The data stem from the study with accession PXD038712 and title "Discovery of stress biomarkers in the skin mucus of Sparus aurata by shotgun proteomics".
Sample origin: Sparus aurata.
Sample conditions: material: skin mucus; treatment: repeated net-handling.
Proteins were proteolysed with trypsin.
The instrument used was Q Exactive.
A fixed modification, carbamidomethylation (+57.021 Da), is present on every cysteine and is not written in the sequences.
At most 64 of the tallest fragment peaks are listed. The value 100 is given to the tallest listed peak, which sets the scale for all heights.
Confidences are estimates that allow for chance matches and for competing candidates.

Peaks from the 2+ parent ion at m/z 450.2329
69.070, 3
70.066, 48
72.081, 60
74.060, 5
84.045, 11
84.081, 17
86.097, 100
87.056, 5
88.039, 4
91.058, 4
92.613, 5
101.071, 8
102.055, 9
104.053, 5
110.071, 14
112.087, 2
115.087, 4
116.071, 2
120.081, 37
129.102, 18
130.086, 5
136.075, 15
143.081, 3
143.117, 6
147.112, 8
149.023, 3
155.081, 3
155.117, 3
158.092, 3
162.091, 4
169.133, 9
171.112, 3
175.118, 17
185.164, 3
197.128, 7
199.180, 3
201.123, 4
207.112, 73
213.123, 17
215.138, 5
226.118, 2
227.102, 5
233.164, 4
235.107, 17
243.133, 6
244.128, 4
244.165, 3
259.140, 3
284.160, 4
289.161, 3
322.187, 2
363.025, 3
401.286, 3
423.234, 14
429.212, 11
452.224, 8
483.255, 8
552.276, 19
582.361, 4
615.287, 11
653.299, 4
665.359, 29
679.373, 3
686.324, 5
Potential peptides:
1) SFLEFTR - 99%
PTMs: none
Monoisotopic mass: 898.4549 Da
Precursor mass error: -4.0 ppm
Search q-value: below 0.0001
Source protein: acetyl-CoA carboxylase (ACACA, A0A671UZ66)
Residues: 1266-1272
Order taken from the database: S1-F2, F5-T6
Identified fragments: 86.097 is immonium L/I; 207.112 is a2; 120.081 is immonium F; 665.359 is y5; 552.276 is y4; 235.107 is b2; 175.118 is y1; 423.234 is y3; 84.045 is immonium E-H2O; 102.055 is immonium E; 243.133 is internal-LE; 74.060 is immonium T; 215.138 is internal-LE-CO; 158.092 is y1-NH3; 259.140 is y2-NH3; 112.087 is immonium R-NH3